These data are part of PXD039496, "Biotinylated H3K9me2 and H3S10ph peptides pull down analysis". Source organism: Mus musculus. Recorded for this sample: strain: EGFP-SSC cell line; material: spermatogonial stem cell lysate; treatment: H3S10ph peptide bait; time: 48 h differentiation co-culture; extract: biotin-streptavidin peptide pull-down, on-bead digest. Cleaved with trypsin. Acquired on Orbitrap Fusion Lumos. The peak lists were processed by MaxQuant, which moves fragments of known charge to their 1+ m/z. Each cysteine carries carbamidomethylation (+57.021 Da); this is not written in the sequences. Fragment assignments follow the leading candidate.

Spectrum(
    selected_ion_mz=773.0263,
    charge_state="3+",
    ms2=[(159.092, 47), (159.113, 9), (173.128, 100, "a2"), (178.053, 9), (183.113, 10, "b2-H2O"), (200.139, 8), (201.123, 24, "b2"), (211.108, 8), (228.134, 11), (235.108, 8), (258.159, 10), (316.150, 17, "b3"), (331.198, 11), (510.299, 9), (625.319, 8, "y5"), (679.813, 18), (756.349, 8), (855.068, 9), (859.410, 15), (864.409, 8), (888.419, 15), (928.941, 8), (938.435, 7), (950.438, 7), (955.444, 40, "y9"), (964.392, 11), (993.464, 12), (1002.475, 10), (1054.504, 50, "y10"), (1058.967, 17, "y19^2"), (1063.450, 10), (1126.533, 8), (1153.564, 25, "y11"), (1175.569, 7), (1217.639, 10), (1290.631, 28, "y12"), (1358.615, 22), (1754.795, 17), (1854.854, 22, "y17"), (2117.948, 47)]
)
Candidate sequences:
- TVDFTADNYHVVSGADDYTVK, probability 0.90
Molecular formula: C102H149N25O37; Calculated mass: 2316.0546 Da; Mass error: +1.1 ppm; Bond coverage: 8 of 20; Protein match: U3 small nucleolar RNA-associated protein 15 homolog (Utp15, Q8C7V3); Protein positions: 127-147; Taxon: Mus musculus; Measured neutral mass: 2316.057 Da